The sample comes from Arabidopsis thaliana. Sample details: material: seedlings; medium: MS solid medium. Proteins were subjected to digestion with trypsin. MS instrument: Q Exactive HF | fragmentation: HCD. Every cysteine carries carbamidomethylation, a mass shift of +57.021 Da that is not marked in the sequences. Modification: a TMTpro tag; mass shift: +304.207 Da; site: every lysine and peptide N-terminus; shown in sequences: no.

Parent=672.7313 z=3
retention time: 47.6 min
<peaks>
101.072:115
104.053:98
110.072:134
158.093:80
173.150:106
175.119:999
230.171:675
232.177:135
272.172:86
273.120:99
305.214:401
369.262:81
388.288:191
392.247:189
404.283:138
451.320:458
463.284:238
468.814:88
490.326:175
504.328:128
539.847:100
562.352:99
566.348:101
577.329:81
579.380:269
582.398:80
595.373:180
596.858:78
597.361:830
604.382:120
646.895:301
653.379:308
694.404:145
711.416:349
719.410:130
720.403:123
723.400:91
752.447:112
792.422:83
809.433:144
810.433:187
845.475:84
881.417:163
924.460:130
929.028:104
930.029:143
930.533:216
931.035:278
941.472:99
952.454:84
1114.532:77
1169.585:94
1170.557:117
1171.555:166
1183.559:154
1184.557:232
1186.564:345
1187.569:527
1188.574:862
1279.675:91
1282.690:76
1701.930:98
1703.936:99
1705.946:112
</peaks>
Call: KLEIDDDQK, probability 99%
Mods: only the fixed ones | Elemental formula: C70[13C]21H153N15[15N]6O28 | Calculated mass: 2015.1721 Da | Mass error: +0.0 ppm | Intensity explained: 22% | Backbone bonds with an ion: 7 of 8 | Residues the ladder does not order: L2-E3
Peak labels:
<peaks>
101.072:115 immonium Q
104.053:98 ?
110.072:134 ?
158.093:80 ?
173.150:106 ?
175.119:999 ?
230.171:675 ?
232.177:135 ?
272.172:86 ?
273.120:99 ?
305.214:401 intact tag
369.262:81 b1(2+)
388.288:191 ?
392.247:189 ?
404.283:138 ?
451.320:458 y1
463.284:238 ?
468.814:88 ?
490.326:175 b3(2+)
504.328:128 ?
539.847:100 ?
562.352:99 y2-17
566.348:101 ?
577.329:81 ?
579.380:269 y2
582.398:80 ?
595.373:180 b5-18(2+)
596.858:78 ?
597.361:830 ?
604.382:120 b5(2+)
646.895:301 ?
653.379:308 b6-17(2+)
694.404:145 y3
711.416:349 ?
719.410:130 b7(2+)
720.403:123 ?
723.400:91 ?
752.447:112 ?
792.422:83 ?
809.433:144 y4
810.433:187 ?
845.475:84 ?
881.417:163 ?
924.460:130 y5
929.028:104 ?
930.029:143 ?
930.533:216 ?
931.035:278 ?
941.472:99 ?
952.454:84 ?
1114.532:77 ?
1169.585:94 ?
1170.557:117 ?
1171.555:166 ?
1183.559:154 ?
1184.557:232 ?
1186.564:345 ?
1187.569:527 ?
1188.574:862 ?
1279.675:91 y8
1282.690:76 ?
1701.930:98 ?
1703.936:99 ?
1705.946:112 ?
</peaks>
Probably co-isolated: SAPYSMIDR [z=2] - y1 175.12, b2 463.28, b4 723.40, b5 810.43, y7 881.42, b6 941.47, y8 952.45, b8 1169.59